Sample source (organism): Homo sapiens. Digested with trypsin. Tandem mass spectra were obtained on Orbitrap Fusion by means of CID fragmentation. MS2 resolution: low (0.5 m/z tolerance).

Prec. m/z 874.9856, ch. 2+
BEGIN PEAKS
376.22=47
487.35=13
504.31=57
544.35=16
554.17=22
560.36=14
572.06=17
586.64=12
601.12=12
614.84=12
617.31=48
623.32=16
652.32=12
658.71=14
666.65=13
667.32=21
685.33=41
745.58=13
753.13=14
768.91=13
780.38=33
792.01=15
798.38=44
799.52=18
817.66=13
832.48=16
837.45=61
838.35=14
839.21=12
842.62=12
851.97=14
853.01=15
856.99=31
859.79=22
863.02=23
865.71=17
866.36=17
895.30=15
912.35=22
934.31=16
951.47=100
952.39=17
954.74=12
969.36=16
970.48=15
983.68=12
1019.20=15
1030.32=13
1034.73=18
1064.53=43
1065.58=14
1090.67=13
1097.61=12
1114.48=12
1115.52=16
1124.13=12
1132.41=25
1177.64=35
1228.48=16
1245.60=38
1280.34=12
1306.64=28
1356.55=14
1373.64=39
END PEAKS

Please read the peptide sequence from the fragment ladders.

Converting the precursor at m/z 874.9856 (2+) to neutral mass gives 1747.957 Da.

y series, C-terminal end first, starting from the mass of water plus a proton (19.018):
y1 376.22: +357.20 = K(+229.16)
y2 504.31: +128.09 = Q
y3 617.31: +113.00 = L/I
y4 780.38: +163.07 = Y
y5 837.45: +57.07 = G
y6 951.47: +114.02 = N
y7 1064.53: +113.06 = L/I
y8 1177.64: +113.11 = L/I
y9 1306.64: +129.00 = E
From the final y ion to the whole peptide (MH+): 442.32 = a stretch that the mass alone does not identify

From a start of one proton (1.007), the b ions read from the N-terminal end:
b? 572.06: +571.05 = a stretch that the mass alone does not identify
b? 685.33: +113.27 = L/I
b? 798.38: +113.05 = L/I
b? 912.35: +113.97 = N
b? 969.36: +57.01 = G
b? 1132.41: +163.05 = Y
b? 1245.60: +113.19 = L/I
b? 1373.64: +128.04 = Q
Between the last b ion and the whole peptide (MH+ - H2O): 357.31 = K(+229.16)

Reading, N- to C-terminus: {442.32}ELLNGYLQK[+229.1629] (unresolved stretches are given as masses). L is written for L/I.

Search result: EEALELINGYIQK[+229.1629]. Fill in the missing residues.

- EEAL: calculated 442.206, observed 442.32
Peptide mass: 1747.956 Da (calculated).

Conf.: 0.99
Marked peaks:
* 376.22 = y1
* 504.31 = y2
* 554.17 = b5-H2O
* 572.06 = b5
* 617.31 = y3
* 667.32 = b6-H2O
* 685.33 = b6
* 780.38 = y4
* 798.38 = b7
* 799.52 = b7 13C
* 837.45 = y5
* 838.35 = y5 13C
* 895.30 = b8-NH3
* 912.35 = b8
* 951.47 = y6
* 969.36 = b9
* 1064.53 = y7
* 1065.58 = y7 13C
* 1114.48 = b10-H2O
* 1115.52 = b10-NH3
* 1132.41 = b10
* 1177.64 = y8
* 1228.48 = b11-NH3
* 1245.60 = b11
* 1306.64 = y9
* 1356.55 = b12-NH3
* 1373.64 = b12